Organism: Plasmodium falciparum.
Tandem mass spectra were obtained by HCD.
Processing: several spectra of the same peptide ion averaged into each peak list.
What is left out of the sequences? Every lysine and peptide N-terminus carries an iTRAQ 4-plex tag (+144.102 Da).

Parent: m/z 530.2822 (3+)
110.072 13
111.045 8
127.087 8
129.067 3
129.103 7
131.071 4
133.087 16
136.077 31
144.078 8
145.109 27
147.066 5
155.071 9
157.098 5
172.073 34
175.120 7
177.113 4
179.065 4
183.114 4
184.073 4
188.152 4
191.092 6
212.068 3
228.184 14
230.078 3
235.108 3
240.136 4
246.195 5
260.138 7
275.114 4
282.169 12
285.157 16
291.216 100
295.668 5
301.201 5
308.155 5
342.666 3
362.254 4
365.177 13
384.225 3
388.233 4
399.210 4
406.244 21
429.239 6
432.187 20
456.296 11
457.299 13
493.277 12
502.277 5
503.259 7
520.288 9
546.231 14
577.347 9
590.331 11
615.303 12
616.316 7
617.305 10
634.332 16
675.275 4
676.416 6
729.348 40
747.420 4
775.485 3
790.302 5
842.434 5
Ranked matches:
  HFGENILNNDK	confident, 99%
PTMs: only the fixed ones
Calculated monoisotopic mass: 1587.8249 Da
Matched intensity: 47%
Cleavages seen: 9 of 10
Residues the ladder does not order: G3-E4
Fragment ions:
110.072 13 Imm-H
111.045 8 n/a
127.087 8 n/a
129.067 3 n/a
129.103 7 n/a
131.071 4 n/a
133.087 16 n/a
136.077 31 n/a
144.078 8 n/a
145.109 27 cleaved tag
147.066 5 n/a
155.071 9 n/a
157.098 5 n/a
172.073 34 n/a
175.120 7 n/a
177.113 4 n/a
179.065 4 n/a
183.114 4 n/a
184.073 4 n/a
188.152 4 n/a
191.092 6 n/a
212.068 3 n/a
228.184 14 n/a
230.078 3 int ND
235.108 3 n/a
240.136 4 n/a
246.195 5 n/a
260.138 7 n/a
275.114 4 n/a
282.169 12 b1
285.157 16 n/a
291.216 100 y1
295.668 5 n/a
301.201 5 n/a
308.155 5 b4^2+
342.666 3 n/a
362.254 4 n/a
365.177 13 b5^2+
384.225 3 n/a
388.233 4 y2-18
399.210 4 n/a
406.244 21 y2
429.239 6 b2
432.187 20 n/a
456.296 11 n/a
457.299 13 n/a
493.277 12 n/a
502.277 5 y3-18
503.259 7 y3-17
520.288 9 y3
546.231 14 n/a
577.347 9 n/a
590.331 11 n/a
615.303 12 b4
616.316 7 y4-18
617.305 10 y4-17
634.332 16 y4
675.275 4 n/a
676.416 6 n/a
729.348 40 b5
747.420 4 y5
775.485 3 n/a
790.302 5 n/a
842.434 5 b6